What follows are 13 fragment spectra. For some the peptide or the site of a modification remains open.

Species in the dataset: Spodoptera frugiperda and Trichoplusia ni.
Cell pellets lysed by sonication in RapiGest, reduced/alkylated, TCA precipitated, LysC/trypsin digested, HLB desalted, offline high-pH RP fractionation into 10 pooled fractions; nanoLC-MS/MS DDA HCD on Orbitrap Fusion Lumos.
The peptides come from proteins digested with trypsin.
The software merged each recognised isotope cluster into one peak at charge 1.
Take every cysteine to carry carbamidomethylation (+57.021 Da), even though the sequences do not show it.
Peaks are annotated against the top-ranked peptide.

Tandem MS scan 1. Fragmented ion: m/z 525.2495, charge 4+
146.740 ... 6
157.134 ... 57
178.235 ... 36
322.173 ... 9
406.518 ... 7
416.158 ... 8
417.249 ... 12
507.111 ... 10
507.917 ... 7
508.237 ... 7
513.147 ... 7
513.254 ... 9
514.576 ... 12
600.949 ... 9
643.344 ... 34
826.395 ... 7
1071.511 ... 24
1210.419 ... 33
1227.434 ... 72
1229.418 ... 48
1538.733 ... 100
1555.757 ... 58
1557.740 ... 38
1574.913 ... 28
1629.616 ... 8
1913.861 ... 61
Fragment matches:
417.249: y(3) +LER
643.344: y(5) +PE
322.173: y(5)^2
1071.511: y(9)
826.395: y(14)^2
1913.861: y(16) +DM(ox)
157.134: a(2)
Interpretation: AIDM(ox)SIDHKPEDSPELER (0.90)

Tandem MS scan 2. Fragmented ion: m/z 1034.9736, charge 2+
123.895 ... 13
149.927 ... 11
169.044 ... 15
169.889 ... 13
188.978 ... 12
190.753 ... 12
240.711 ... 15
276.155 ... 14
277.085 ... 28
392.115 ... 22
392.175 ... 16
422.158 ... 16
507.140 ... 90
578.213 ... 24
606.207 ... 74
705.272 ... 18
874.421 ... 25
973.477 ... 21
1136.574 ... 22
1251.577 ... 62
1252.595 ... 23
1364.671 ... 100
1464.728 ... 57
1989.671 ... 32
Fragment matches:
276.155: y(2) +EK
874.421: y(7)
973.477: y(8) +V
1136.574: y(9) +Y
1251.577: y(10) +D
1364.671: y(11) +I
277.085: b(2) +M(ox)E
392.115: b(3) +D
507.140: b(4) +D
606.207: b(5) +V
705.272: b(6) +V
578.213: a(5)
Interpretation: M(ox)EDDVVIDYVNNQLEEK (0.99)

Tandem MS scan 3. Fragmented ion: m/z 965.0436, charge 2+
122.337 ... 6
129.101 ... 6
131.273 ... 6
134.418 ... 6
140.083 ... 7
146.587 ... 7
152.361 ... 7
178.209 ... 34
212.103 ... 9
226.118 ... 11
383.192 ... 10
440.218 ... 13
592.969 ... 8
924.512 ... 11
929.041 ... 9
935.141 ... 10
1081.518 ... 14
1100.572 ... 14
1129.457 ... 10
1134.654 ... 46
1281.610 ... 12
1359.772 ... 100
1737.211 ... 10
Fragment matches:
924.512: y(8)
1134.654: y(10) +PI
1359.772: y(12) +PQ
129.101: y(1)-H2O
212.103: b(2)-H2O
383.192: b(4)-NH3
440.218: b(5)-NH3
226.118: PQ internal
Interpretation: QTVAGLPQPIHEGIDILK (0.60)

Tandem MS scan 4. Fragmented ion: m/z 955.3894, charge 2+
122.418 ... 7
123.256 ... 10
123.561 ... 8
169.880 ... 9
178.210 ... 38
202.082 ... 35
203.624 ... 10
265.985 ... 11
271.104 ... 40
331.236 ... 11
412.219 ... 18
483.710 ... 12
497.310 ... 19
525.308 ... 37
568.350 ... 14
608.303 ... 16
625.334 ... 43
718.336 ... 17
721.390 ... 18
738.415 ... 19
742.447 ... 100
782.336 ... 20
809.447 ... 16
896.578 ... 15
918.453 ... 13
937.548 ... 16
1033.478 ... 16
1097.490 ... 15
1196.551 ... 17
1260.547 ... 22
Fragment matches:
782.336: y(6)
1097.490: y(9) +DTV
1260.547: y(10) +Y
202.082: b(2) +NS
1033.478: y(9)-CH4SO
271.104: b(3)-H2O
Interpretation: NSSMETYDTVM(ox)NTNMR (0.50); alternatively NSSMETYDTVMNTNM(ox)R (0.40)
Localization is not certain.

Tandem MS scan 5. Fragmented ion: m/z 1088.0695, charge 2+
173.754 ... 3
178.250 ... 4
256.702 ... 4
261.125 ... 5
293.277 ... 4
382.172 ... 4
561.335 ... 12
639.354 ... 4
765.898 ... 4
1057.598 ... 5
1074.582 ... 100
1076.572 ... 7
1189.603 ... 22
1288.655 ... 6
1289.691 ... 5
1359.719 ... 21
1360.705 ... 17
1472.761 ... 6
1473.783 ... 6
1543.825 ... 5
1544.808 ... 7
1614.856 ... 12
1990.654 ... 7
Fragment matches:
561.335: y(5)
1074.582: y(10)
1189.603: y(11) +D
1288.655: y(12) +V
1359.719: y(13) +A
1543.825: y(15) +AI
1614.856: y(16) +A
261.125: b(2) +M(ox)L
Interpretation: M(ox)LGSGVAAIAVDPSLTDTAITR (0.90)

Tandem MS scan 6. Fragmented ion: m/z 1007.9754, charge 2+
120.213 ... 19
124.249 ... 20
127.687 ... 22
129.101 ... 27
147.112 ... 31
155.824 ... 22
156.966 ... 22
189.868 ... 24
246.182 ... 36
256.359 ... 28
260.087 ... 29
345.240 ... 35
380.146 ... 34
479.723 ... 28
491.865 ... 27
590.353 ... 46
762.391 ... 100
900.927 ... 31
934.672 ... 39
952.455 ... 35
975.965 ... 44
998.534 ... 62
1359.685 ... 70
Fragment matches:
147.112: y(1) +K
246.182: y(2) +V
590.353: y(6)
762.391: y(8) +GD
998.534: y(10) +HV
900.927: y(16)^2
129.101: y(1)-H2O
260.087: GDS internal
380.146: TYD internal
Interpretation: VDLTYDYM(ox)HVGDSASVVK (0.90)

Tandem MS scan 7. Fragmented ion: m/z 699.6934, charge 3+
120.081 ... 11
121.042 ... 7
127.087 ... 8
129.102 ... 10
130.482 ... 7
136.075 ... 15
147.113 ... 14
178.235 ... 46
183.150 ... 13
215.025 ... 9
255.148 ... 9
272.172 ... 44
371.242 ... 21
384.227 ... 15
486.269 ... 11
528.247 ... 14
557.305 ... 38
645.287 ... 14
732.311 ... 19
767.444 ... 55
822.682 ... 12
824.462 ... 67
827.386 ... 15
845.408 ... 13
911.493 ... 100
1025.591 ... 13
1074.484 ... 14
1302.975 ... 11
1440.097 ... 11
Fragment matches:
272.172: y(2) +PR
371.242: y(3) +V
486.269: y(4) +D
557.305: y(5) +A
767.444: y(7) +PL
384.227: y(7)^2
824.462: y(8) +G
911.493: y(9) +S
255.148: y(2)-NH3
Interpretation: ILM(ox)NPSQDSALSGPLADVPR (0.90)

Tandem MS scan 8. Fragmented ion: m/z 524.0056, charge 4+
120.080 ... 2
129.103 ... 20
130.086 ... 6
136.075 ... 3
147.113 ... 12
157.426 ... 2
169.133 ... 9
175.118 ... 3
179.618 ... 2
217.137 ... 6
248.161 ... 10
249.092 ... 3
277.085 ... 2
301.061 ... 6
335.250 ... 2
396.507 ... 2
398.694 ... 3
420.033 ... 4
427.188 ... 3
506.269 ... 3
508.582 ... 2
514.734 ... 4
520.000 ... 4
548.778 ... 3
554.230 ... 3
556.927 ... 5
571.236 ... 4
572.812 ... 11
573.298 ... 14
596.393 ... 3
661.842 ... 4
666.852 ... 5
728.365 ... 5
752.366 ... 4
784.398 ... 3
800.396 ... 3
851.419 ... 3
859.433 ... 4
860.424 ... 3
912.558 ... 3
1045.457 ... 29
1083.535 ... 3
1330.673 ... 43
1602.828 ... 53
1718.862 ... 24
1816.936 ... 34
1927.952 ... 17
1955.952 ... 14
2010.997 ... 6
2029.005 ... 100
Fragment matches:
147.113: y(1) +K
248.161: y(2) +T
572.812: y(9)^2
1330.673: y(11) +GE
1602.828: y(14) +SGK
859.433: y(15)^2 +D
573.298: y(15)^3
1816.936: y(16) +V
277.085: b(2) +M(ox)E
129.103: y(1)-H2O
130.086: y(1)-NH3
1927.952: y(17)-H2O
571.236: b(6)-CH4SO
249.092: a(2)
120.080: Imm-F
136.075: Imm-Y
Interpretation: M(ox)EVDSGKGEGFRPYYITK (0.90)

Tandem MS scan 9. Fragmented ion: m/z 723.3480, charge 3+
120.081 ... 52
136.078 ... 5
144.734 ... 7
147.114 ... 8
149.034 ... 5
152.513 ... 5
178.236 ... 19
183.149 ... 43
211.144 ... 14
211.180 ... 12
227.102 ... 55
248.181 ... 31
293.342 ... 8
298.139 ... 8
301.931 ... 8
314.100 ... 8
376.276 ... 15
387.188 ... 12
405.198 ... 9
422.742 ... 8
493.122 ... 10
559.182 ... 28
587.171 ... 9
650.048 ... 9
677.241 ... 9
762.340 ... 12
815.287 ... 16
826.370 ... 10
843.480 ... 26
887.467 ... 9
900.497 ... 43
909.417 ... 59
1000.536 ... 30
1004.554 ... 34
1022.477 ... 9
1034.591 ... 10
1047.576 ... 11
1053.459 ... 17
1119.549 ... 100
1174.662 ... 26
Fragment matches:
147.114: y(1) +K
843.480: y(7)
900.497: y(8) +G
1047.576: y(9) +F
493.122: b(4)
677.241: b(6) +IA
887.467: y(16)-NH3^2
314.100: b(3)-CH4SO
120.081: Imm-F
Interpretation: DDM(ox)DIATTEIFGPVQQIMK (0.90)

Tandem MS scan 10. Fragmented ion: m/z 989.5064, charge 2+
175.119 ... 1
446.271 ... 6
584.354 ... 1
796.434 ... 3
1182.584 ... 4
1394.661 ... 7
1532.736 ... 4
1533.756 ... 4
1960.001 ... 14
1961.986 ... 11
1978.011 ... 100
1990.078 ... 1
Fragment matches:
175.119: y(1) +R
446.271: y(4) +VTA
1182.584: y(10)
1394.661: y(12) +PD
584.354: b(5)
796.434: b(7) +PD
1532.736: b(13)
1533.756: y(13)-NH3
1978.011: precursor
Interpretation: QLVSRPDVVEMYDVTAR (0.90)

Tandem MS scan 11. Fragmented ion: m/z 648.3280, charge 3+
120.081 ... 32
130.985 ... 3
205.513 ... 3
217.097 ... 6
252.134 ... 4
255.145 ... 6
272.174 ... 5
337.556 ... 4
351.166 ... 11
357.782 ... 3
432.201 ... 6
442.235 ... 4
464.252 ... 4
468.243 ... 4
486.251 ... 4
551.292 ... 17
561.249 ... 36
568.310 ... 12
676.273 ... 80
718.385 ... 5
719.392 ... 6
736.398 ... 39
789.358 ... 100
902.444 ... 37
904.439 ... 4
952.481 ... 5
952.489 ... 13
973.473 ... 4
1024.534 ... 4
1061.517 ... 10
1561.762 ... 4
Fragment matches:
272.174: y(2) +PR
432.201: y(3) +C
561.249: y(4) +E
676.273: y(5) +D
789.358: y(6) +L
902.444: y(7) +L
973.473: y(8) +A
568.310: b(6)
736.398: b(8) +PA
255.145: y(2)-NH3
351.166: b(4)-NH3
464.252: b(5)-NH3
551.292: b(6)-NH3
718.385: b(8)-H2O
952.489: b(10)-H2O
120.081: Imm-F
Interpretation: QPAALSPAFSALLDECPR (0.99)

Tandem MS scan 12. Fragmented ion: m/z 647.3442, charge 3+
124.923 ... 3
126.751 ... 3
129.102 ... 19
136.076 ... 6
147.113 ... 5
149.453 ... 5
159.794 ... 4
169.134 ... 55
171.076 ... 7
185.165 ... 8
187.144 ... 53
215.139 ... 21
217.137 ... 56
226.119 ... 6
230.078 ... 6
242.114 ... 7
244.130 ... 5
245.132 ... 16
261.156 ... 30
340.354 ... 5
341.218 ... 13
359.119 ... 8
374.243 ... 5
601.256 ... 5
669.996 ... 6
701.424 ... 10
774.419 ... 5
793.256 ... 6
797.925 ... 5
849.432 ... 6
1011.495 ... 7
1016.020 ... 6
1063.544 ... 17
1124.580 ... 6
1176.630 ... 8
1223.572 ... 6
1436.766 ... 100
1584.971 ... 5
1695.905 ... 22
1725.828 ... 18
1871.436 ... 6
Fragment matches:
147.113: y(1) +K
261.156: y(2) +N
374.243: y(3) +I
701.424: y(6) +IDV
1436.766: y(13)
797.925: y(15)^2 +SA
1695.905: y(16) +T
245.132: b(2) +LM
129.102: y(1)-H2O
244.130: y(2)-NH3
217.137: a(2)
Interpretation: LMTSAPSSVDHIIDVINK (0.90)

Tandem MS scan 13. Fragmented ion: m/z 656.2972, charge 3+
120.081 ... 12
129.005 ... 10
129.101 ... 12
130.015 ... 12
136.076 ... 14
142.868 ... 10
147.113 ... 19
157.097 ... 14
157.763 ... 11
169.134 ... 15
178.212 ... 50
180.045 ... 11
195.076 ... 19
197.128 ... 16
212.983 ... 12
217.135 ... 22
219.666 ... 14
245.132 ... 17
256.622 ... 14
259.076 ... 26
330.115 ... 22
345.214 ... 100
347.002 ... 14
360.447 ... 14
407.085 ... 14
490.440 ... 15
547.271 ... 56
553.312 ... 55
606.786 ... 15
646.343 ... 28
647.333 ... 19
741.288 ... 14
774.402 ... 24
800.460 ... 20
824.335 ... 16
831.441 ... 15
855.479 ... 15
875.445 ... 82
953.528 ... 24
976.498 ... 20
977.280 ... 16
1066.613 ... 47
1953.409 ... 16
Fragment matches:
147.113: y(1) +K
345.214: y(3) +PT
547.271: y(5) +SD
646.343: y(6) +V
774.402: y(7) +Q
875.445: y(8) +T
976.498: y(9) +T
129.101: y(1)-H2O
259.076: b(2)-H2O
330.115: b(3)-H2O
741.288: b(6)-H2O
120.081: Imm-F
136.076: Imm-Y
Interpretation: EM(ox)AYFTTMTTQVSDPTK (0.90)